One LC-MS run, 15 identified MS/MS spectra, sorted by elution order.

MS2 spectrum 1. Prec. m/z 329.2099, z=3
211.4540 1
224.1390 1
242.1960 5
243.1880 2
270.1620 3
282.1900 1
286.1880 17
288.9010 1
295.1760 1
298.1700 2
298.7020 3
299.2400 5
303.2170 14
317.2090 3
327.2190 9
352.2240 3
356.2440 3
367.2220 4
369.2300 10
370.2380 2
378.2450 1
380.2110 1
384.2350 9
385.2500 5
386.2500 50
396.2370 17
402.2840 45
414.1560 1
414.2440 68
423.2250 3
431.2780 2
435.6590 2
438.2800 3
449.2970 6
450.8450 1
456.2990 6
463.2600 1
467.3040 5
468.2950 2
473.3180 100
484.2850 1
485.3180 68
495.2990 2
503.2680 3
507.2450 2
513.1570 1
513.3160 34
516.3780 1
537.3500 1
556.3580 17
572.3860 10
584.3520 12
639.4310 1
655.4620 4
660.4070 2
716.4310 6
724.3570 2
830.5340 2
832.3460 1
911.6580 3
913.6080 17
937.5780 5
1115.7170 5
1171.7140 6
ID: RLGSVAVKR (confidence 99%)
Chemical formula: C42H80N16O11 | Precursor neutral mass: 984.608 Da
Matched peaks:
a2: 242.1960
y2-NH3: 286.1880
y2: 303.2170
b3: 327.2190
y3-NH3: 385.2500
a4: 386.2500
b4-H2O: 396.2370
y3: 402.2840
b4: 414.2440
y4-NH3: 456.2990
y4: 473.3180
a5: 485.3180
b5-H2O: 495.2990
b5: 513.3160
a6: 556.3580
y5: 572.3860
b6: 584.3520
y7: 716.4310

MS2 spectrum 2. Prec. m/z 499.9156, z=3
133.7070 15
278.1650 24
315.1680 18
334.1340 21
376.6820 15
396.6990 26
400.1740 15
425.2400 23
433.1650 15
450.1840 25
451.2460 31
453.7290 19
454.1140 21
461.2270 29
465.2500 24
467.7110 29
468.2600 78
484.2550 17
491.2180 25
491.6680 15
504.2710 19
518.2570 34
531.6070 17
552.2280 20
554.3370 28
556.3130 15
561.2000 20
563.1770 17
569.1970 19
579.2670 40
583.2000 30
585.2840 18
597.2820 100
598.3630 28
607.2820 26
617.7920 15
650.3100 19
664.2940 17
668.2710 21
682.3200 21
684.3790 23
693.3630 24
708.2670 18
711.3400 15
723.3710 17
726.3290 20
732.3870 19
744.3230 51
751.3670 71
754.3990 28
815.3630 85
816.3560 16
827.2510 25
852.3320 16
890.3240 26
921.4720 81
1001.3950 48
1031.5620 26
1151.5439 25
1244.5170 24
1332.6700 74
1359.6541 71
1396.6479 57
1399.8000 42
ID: TPGKEAVAM[Oxidation]ESYAK (confidence 90%)
Chemical formula: C64H104N16O23S | Precursor neutral mass: 1496.725 Da
Matched peaks:
y5-H2O: 579.2670
y5: 597.2820
y12 2+: 650.3100
y6: 744.3230
b8: 754.3990
y7: 815.3630
y13-CH4SO: 1332.6700
y13: 1396.6479

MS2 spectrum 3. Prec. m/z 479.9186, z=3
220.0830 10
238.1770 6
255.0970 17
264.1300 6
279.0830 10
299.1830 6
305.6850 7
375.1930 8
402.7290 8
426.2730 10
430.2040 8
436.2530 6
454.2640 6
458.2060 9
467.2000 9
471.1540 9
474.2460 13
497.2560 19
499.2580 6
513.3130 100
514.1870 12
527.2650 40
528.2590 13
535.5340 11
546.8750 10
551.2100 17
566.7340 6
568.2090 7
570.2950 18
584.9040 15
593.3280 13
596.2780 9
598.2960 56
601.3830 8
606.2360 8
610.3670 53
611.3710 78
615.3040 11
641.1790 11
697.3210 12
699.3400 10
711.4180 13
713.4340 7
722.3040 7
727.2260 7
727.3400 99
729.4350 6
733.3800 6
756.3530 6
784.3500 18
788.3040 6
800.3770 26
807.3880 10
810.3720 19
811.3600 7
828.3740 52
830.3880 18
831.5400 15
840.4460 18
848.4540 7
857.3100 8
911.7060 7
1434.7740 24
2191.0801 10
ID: DRSPAAETPPLQR (confidence 90%)
Chemical formula: C60H100N20O21 | Precursor neutral mass: 1436.734 Da
Matched peaks:
b5 2+: 264.1300
y5 2+: 305.6850
internal PPLQ: 436.2530
parent-NH3 3+: 474.2460
a5: 499.2580
y4: 513.3130
b5: 527.2650
a6: 570.2950
b6: 598.2960
y5: 610.3670
a7: 699.3400
y6: 711.4180
b7: 727.3400
b8-H2O: 810.3720
b8-NH3: 811.3600
b8: 828.3740
y7: 840.4460

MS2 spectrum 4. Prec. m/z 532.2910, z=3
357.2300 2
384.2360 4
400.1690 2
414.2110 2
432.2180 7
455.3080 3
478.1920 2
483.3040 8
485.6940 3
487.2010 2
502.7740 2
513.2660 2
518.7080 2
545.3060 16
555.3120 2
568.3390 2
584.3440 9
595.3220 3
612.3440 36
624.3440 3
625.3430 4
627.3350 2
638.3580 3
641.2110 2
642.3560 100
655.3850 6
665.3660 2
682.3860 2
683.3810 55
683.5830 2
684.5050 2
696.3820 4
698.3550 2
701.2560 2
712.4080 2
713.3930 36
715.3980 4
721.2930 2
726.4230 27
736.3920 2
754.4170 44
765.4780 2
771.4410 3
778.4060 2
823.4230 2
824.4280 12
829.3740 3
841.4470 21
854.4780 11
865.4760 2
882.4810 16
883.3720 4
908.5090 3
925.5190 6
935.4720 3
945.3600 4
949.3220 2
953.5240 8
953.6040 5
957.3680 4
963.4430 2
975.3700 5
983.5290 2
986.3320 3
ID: RQVVEAAQAPIQER (confidence 99%)
Chemical formula: C67H115N23O22 | Precursor neutral mass: 1593.851 Da
Matched peaks:
b3: 384.2360
y3-H2O: 414.2110
y3: 432.2180
a4: 455.3080
b4: 483.3040
y4: 545.3060
b5-NH3: 595.3220
b5: 612.3440
y5-H2O: 624.3440
y5: 642.3560
a6: 655.3850
b6-H2O: 665.3660
b6: 683.3810
y6: 713.3930
a7: 726.4230
b7: 754.4170
y7-NH3: 824.4280
y7: 841.4470
a8: 854.4780
b8: 882.4810
a9: 925.5190
b9: 953.5240
y9: 983.5290

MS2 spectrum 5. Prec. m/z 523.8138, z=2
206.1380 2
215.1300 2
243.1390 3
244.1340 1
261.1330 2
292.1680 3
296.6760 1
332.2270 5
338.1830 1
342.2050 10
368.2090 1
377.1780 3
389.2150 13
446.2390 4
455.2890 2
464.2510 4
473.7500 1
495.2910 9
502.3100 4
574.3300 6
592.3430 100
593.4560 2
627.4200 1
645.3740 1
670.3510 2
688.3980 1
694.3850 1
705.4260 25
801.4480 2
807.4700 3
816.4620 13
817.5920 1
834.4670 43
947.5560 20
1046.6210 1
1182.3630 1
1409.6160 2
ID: VLEIPYKGK (confidence 99%)
Chemical formula: C50H83N11O13 | Precursor neutral mass: 1045.613 Da
Matched peaks:
y5 2+: 296.6760
y3: 332.2270
b3: 342.2050
internal PYK: 389.2150
internal PYKG: 446.2390
b4: 455.2890
y4: 495.2910
y5: 592.3430
y6-NH3: 688.3980
y6: 705.4260
y7-H2O: 816.4620
y7: 834.4670
y8: 947.5560
parent: 1046.6210

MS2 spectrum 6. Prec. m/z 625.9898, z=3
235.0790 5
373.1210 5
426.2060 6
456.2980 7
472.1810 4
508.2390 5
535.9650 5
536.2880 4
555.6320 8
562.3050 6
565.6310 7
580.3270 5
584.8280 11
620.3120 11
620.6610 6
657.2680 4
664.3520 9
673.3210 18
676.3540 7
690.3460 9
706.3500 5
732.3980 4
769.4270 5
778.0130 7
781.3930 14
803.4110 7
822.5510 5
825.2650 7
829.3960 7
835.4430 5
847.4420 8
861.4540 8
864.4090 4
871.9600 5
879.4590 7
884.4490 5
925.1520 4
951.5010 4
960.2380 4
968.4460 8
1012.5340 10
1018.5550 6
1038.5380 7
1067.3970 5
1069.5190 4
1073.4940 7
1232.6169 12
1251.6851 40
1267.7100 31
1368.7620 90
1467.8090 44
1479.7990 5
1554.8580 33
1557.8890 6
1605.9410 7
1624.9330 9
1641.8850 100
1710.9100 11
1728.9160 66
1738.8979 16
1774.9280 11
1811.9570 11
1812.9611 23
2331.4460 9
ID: M[Oxidation]SSSVTVRPVSSGEALPR (confidence 99%)
Chemical formula: C77H134N24O28S | Precursor neutral mass: 1874.948 Da
Matched peaks:
b2: 235.0790
y4: 456.2980
y11 2+: 584.8280
parent-NH3 3+: 620.3120
y15-NH3 2+: 769.4270
b8: 864.4090
y10: 1012.5340
y12: 1267.7100
y13: 1368.7620
y14: 1467.8090
y15: 1554.8580
y16: 1641.8850
y17-H2O: 1710.9100
y17: 1728.9160

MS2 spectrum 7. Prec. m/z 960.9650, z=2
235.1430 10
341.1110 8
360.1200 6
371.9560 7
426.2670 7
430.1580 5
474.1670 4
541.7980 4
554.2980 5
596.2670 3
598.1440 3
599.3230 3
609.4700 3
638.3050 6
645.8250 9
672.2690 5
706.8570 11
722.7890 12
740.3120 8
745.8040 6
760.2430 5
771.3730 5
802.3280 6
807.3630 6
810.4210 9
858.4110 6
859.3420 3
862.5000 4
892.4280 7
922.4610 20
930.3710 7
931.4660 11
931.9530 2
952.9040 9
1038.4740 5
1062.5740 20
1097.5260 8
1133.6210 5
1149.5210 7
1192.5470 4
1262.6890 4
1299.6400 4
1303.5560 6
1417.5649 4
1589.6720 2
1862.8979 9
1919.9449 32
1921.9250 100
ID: [Acetyl]-SGDGATEQAAEYVPEKVK (confidence 90%)
Chemical formula: C82H129N21O32 | Precursor neutral mass: 1919.915 Da
Matched peaks:
b4-H2O: 341.1110
b5: 430.1580
y15 2+: 810.4210
b9: 859.3420
y7: 862.5000
b10: 930.3710
y9: 1062.5740
y10: 1133.6210
b13-H2O: 1303.5560

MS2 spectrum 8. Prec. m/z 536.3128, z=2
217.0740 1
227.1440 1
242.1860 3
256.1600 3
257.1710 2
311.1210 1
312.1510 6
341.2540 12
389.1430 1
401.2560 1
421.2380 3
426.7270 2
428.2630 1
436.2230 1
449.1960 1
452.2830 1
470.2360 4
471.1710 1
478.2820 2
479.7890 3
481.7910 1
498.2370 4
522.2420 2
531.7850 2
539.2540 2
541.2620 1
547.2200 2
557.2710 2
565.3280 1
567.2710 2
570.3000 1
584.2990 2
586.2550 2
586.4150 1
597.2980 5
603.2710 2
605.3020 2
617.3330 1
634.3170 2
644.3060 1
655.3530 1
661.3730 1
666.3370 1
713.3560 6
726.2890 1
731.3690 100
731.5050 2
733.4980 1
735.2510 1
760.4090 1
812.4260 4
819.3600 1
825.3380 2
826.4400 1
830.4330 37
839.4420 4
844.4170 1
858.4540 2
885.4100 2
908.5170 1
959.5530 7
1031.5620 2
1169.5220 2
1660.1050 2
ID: IKVPVDWSK (confidence 90%)
Chemical formula: C51H82N12O13 | Precursor neutral mass: 1070.611 Da
Matched peaks:
b2: 242.1860
b3: 341.2540
internal DWS: 389.1430
y5: 634.3170
y6-H2O: 713.3560
y6: 731.3690
y7-H2O: 812.4260
y7: 830.4330

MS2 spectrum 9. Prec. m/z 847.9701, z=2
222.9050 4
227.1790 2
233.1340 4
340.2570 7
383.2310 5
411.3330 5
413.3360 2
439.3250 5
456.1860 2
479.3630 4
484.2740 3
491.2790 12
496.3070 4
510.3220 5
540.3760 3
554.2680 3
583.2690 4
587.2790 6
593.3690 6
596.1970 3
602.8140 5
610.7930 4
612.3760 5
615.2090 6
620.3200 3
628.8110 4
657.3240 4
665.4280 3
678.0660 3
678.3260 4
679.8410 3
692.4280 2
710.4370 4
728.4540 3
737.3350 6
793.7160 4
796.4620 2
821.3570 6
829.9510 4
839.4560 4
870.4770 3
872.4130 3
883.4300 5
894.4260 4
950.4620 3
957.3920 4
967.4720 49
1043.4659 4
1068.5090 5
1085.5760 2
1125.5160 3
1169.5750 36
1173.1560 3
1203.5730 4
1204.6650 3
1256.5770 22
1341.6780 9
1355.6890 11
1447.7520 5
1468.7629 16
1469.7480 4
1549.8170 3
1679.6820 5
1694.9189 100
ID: LLIVSTTPYSEKDTK (confidence 90%)
Chemical formula: C76H127N17O26 | Precursor neutral mass: 1693.926 Da
Matched peaks:
b2: 227.1790
b3: 340.2570
a4: 411.3330
b4: 439.3250
y4: 491.2790
y5: 620.3200
y11 2+: 628.8110
y12 2+: 678.3260
b7-H2O: 710.4370
b7: 728.4540
parent-NH3 2+: 839.4560
y8-NH3: 950.4620
y8: 967.4720
y9: 1068.5090
y10: 1169.5750
b11: 1204.6650
y11: 1256.5770
y12: 1355.6890
b13: 1447.7520
y13: 1468.7629
parent: 1694.9189

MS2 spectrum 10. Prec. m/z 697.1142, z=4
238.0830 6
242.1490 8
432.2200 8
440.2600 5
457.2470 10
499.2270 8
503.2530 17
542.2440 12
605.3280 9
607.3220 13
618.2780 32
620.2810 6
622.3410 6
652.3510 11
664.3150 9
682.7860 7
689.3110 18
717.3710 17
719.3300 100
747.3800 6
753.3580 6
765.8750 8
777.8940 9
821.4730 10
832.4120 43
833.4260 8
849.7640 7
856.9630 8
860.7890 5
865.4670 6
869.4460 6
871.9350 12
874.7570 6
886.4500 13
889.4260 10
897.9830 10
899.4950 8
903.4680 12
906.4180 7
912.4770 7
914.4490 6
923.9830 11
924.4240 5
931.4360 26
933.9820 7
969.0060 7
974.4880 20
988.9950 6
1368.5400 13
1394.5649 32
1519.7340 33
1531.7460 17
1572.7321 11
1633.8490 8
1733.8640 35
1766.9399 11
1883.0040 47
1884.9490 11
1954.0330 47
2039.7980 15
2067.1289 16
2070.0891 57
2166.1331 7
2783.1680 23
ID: LQSQTENLKKQNASLQAAITDAEQR (confidence 90%)
Chemical formula: C115H197N37O43 | Precursor neutral mass: 2784.428 Da
Matched peaks:
b2: 242.1490
y3: 432.2200
b4: 457.2470
y4: 503.2530
y5: 618.2780
y6: 719.3300
y7: 832.4120
b16-NH3 2+: 897.9830
y8: 903.4680
b8: 914.4490
b18-NH3 2+: 969.0060
y9: 974.4880
b17: 1883.0040
b18: 1954.0330
b19: 2067.1289

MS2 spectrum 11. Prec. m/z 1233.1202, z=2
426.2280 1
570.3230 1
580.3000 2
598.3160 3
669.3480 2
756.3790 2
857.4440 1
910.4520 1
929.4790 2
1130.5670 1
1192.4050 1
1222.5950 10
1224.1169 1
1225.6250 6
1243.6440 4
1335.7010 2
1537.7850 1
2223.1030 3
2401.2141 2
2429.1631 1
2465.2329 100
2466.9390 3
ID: ATSGPAIASTATTLPTTTSQLM[Oxidation]AEK (confidence 90%)
Chemical formula: C103H177N27O40S | Precursor neutral mass: 2464.226 Da
Matched peaks:
a7: 570.3230
b7-H2O: 580.3000
b7: 598.3160
b8: 669.3480
b9: 756.3790
b10: 857.4440
b11-H2O: 910.4520
b13: 1130.5670
y11: 1222.5950
parent-H2O 2+: 1224.1169
b14-H2O: 1225.6250
b14: 1243.6440
y12: 1335.7010
y14: 1537.7850
parent: 2465.2329

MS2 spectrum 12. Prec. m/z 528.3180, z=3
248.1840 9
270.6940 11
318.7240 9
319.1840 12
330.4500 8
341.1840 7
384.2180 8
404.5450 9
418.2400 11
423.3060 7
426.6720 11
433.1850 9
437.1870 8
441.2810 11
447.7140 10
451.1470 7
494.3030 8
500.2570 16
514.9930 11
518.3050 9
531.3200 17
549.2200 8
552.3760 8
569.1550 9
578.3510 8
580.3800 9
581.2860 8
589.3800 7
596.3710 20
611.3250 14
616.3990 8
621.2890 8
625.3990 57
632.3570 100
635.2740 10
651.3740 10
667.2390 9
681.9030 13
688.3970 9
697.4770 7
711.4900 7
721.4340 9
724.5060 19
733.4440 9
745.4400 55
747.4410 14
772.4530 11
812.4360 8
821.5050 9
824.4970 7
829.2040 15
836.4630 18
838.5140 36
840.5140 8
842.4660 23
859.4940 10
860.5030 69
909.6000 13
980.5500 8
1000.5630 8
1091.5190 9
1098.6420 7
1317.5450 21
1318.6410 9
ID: GKLGLVGVNLTLDGVK (confidence 90%)
Chemical formula: C71H127N19O21 | Precursor neutral mass: 1581.932 Da
Matched peaks:
b11-NH3 2+: 518.3050
y5: 531.3200
b7: 625.3990
y6: 632.3570
y7: 745.4400
b9: 838.5140
y8-NH3: 842.4660
y8: 859.4940

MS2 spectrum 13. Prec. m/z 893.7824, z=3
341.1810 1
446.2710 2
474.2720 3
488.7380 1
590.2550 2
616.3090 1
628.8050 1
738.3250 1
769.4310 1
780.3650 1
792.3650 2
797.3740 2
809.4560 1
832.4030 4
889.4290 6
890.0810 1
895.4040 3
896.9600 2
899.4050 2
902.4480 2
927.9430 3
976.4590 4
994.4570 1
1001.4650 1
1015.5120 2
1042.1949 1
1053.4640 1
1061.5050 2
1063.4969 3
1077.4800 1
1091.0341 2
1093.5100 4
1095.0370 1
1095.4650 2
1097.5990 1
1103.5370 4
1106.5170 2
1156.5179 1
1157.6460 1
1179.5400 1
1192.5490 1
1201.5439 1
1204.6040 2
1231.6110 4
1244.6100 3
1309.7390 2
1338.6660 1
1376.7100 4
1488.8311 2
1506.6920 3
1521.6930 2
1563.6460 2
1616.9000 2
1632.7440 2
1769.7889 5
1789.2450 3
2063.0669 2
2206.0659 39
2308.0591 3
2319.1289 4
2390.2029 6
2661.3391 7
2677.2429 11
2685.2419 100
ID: AFAALPSSRPVYDIQSPDFAEELR (confidence 90%)
Chemical formula: C121H183N31O38 | Precursor neutral mass: 2678.325 Da
Matched peaks:
a5: 446.2710
b5: 474.2720
y8 2+: 488.7380
y14-H2O 2+: 832.4030
y8: 976.4590
y9: 1063.4969
y19-NH3 2+: 1095.0370
b11: 1097.5990
y19 2+: 1103.5370
b23-NH3 2+: 1244.6100
y19: 2206.0659
y20: 2319.1289
y21: 2390.2029

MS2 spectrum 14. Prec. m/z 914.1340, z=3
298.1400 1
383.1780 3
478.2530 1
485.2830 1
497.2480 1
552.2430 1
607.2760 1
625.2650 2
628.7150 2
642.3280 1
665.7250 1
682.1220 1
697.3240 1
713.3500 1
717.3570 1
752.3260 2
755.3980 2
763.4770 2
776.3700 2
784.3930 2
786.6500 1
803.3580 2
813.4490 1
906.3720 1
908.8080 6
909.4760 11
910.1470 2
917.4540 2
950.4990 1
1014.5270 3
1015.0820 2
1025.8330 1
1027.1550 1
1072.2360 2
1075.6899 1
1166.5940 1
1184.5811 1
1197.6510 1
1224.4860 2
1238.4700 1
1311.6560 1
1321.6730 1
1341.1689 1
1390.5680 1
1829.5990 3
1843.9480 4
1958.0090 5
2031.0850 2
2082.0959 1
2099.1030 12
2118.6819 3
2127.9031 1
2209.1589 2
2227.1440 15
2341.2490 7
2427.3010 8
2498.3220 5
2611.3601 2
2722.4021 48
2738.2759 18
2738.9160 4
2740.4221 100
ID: QNASLQAAITDAEQRGELALKDAQAK (confidence 90%)
Chemical formula: C114H194N36O42 | Precursor neutral mass: 2739.380 Da
Matched peaks:
b6: 642.3280
b7: 713.3500
b8: 784.3930
y19 2+: 1014.5270
b12-H2O: 1166.5940
b12: 1184.5811
y17: 1843.9480
y20-NH3: 2082.0959
y20: 2099.1030
b21: 2209.1589
y21: 2227.1440
y23: 2427.3010
y24: 2498.3220
parent: 2740.4221

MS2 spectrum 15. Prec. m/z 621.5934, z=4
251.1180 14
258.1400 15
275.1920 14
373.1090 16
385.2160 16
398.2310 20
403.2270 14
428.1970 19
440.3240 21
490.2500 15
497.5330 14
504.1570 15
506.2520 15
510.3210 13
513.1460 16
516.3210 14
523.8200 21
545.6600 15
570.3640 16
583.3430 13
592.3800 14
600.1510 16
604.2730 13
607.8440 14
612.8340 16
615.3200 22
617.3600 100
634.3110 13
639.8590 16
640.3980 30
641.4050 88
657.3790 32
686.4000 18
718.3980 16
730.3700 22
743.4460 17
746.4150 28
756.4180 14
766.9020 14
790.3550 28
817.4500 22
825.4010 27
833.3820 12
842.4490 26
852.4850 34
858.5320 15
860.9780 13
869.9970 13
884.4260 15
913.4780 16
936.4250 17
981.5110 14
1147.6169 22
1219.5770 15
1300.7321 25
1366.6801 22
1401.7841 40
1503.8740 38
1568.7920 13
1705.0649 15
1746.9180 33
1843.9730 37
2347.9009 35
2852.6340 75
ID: KVVLEAPDETTLKELAETLQQK (confidence 99%)
Chemical formula: C109H187N27O38 | Precursor neutral mass: 2482.344 Da
Matched peaks:
y2-NH3: 258.1400
y3-H2O: 385.2160
y3: 403.2270
b4: 440.3240
y4: 516.3210
y16 3+: 615.3200
y5: 617.3600
b12-H2O 2+: 639.8590
b6: 640.3980
y6: 746.4150
y7: 817.4500
b8: 852.4850
b16-NH3 2+: 860.9780
y16-H2O 2+: 913.4780
b9: 981.5110
y11: 1300.7321
y12: 1401.7841
y15: 1746.9180
y16: 1843.9730

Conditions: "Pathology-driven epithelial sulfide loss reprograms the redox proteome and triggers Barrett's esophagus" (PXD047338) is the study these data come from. Source species: Homo sapiens. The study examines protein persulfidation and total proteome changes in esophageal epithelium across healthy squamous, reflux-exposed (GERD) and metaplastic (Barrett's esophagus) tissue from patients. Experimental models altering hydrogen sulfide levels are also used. Conditions of this sample: material: esophageal biopsy. Protease used: trypsin. These spectra were measured on timsTOF Pro 2.